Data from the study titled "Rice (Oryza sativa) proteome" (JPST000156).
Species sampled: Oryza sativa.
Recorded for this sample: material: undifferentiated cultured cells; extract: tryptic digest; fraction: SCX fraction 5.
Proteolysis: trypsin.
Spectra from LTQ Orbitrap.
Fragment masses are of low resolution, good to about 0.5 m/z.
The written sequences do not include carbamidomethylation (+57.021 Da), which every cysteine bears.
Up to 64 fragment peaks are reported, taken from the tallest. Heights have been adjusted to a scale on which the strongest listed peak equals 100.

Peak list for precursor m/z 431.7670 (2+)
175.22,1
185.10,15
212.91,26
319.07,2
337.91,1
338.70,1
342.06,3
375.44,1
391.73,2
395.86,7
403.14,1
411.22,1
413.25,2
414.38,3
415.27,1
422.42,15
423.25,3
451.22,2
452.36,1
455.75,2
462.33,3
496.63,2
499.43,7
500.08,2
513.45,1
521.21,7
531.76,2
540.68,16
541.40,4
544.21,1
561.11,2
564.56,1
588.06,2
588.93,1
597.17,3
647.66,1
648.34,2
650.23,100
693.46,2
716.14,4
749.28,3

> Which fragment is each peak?
521.21 y4
650.23 y5
749.28 y6
212.91 b2
342.06 b3
716.14 b6
185.10 a2

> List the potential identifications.
LVEVFQK
Probability: 99%

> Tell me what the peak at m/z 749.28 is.
The ion y6 accounts for m/z 749.28: the last 6 residues (VEVFQK), charge 1+.

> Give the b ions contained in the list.
b2, b3 and b6.

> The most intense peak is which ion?
At m/z 650.23: y5, corresponding to the last 5 residues (EVFQK), charge 1+.